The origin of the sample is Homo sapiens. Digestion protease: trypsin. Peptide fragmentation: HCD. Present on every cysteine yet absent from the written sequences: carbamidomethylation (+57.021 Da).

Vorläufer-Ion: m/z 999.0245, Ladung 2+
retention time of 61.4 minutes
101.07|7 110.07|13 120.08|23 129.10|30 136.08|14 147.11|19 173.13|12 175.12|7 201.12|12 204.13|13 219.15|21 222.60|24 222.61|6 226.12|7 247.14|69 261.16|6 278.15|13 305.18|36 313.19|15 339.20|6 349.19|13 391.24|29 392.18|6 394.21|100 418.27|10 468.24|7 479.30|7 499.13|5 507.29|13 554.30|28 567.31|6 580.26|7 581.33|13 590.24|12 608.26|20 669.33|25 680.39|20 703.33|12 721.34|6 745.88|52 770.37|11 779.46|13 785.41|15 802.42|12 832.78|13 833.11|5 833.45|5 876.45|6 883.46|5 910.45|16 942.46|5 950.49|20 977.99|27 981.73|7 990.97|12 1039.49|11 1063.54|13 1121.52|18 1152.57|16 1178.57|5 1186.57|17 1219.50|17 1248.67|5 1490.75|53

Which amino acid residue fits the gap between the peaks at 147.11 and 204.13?
It works out to 57.02, which fits glycine (G) (residue mass 57.02).

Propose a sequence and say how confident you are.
{"VFFLPSKDGDKDVMITGK": 0.99}

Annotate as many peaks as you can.
120.08 -> imm(F); 129.10 -> y_1-H2O; 147.11 -> y_1; 204.13 -> y_2; 219.15 -> a_2; 247.14 -> b_2; 261.16 -> int(FL); 305.18 -> y_3; 313.19 -> int(PSK); 394.21 -> b_3; 418.27 -> y_4; 479.30 -> a_4; 507.29 -> b_4; 745.88 -> y_14²⁺; 802.42 -> y_15²⁺; 1063.54 -> y_10; 1178.57 -> y_11; 1490.75 -> y_14

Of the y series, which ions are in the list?
y1, y2, y3, y4, y10, y11, y14 and y15.

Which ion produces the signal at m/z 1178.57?
That's y_11 at m/z 1178.57, in other words the last 11 residues (DGDKDVMITGK), charge 1+.

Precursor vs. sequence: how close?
+0.2 ppm, based on a calculated m/z of 999.0243.